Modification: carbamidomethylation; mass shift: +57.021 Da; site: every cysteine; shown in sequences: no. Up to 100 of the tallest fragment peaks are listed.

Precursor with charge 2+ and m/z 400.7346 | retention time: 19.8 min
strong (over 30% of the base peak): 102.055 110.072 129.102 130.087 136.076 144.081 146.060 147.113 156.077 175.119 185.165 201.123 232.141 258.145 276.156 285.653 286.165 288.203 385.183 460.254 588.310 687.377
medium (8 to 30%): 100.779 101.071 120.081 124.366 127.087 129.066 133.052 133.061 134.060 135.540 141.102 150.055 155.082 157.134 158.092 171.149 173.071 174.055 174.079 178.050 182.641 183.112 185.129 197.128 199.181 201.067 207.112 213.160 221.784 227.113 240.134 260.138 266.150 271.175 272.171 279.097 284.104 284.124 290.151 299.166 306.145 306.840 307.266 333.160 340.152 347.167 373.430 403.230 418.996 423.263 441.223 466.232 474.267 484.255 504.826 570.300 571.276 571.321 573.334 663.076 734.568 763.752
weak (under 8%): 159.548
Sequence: IVQIN(+0.98)GR
Probability: 99%
Lower-ranked matches: none found
Modified residues: deamidation on N5 | Formula: C34H61N11O11 | Intensity explained: 24% | Species: Mycobacterium tuberculosis | Observed mass: 799.455 Da | Stretches of unproven order: none
Ions assigned: 175.119 [y1 +R], 232.141 [y2 +G], 347.167 [y3 +N(+0.98)], 460.254 [y4 +I], 588.310 [y5 +Q], 687.377 [y6 +V], 213.160 [b2 +IV], 158.092 [y1-NH3], 185.165 [a2], 101.071 [immonium Q]

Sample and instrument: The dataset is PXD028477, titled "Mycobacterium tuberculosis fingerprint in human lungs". Species in the dataset: Homo sapiens and Mycobacterium tuberculosis H37Rv. Experimental condition: material: exhaled breath condensate; extract: total protein, trypsin digest. Digestion: trypsin. Instrument used: Q Exactive HF-X.